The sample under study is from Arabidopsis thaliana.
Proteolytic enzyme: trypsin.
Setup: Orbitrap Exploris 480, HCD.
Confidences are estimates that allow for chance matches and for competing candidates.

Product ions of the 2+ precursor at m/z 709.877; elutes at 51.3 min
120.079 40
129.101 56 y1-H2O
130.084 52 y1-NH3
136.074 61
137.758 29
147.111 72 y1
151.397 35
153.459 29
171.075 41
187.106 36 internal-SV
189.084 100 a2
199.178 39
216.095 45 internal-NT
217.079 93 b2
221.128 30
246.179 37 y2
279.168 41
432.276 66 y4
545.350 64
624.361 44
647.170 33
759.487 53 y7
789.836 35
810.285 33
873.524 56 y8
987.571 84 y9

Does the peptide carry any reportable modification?
None to report.

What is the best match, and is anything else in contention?
SENTNNTLLSVVK
ID confidence: 0.99